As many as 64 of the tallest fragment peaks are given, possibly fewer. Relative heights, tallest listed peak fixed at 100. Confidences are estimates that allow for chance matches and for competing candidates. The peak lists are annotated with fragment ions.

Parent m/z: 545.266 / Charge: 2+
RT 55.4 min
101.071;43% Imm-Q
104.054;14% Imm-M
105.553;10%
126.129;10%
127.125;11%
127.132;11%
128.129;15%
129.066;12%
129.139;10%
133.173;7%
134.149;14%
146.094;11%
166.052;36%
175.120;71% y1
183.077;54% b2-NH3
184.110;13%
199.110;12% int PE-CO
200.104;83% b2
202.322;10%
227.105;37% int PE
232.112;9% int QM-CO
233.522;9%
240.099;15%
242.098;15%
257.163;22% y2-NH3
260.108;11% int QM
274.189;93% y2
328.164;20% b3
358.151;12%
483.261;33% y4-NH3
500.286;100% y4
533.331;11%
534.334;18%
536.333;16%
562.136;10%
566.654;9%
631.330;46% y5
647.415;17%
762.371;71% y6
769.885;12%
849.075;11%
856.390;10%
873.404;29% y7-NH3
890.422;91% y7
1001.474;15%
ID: AQQMMPEVR
How sure: confident
Formula: C44H76N14O14S2
Bonds covered: 6 of 8

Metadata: The analysed material came from Mus musculus. Sample conditions: material: medial prefrontal cortex. Digested with trypsin. For these measurements the instrument was Orbitrap Fusion Lumos.